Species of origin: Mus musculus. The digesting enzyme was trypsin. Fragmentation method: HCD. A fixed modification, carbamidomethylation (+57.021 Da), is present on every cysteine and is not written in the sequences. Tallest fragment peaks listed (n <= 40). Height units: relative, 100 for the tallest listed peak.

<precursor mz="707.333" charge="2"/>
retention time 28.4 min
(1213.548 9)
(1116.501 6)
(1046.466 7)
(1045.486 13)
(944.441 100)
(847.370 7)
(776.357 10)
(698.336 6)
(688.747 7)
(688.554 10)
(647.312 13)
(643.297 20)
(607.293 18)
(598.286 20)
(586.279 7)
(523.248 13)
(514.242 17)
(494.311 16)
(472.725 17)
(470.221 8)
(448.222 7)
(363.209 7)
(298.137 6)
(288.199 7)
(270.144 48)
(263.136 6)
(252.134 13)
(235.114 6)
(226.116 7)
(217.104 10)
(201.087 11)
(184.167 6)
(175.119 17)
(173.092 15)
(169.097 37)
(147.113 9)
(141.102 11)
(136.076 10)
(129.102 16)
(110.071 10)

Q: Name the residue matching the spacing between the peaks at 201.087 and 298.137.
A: Measured gap 97.050 versus residue mass 97.053: a match to proline (P).

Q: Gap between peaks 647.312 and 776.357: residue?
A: For a gap of 129.045, the match is glutamate (E), with residue mass 129.043.

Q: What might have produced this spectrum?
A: AEPATPAEAAQSDR 0.99

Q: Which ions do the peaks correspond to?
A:
m/z 175.119: y1
m/z 647.312: y6
m/z 776.357: y7
m/z 944.441: y9
m/z 472.725: y9^2+
m/z 1045.486: y10
m/z 523.248: y10^2+
m/z 607.293: y12^2+
m/z 201.087: b2
m/z 298.137: b3
m/z 470.221: b5
m/z 514.242: y10-H2O^2+
m/z 598.286: y12-H2O^2+
m/z 173.092: a2
m/z 270.144: a3
m/z 141.102: int PA-CO
m/z 169.097: int PA

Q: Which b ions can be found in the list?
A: b2, b3 and b5.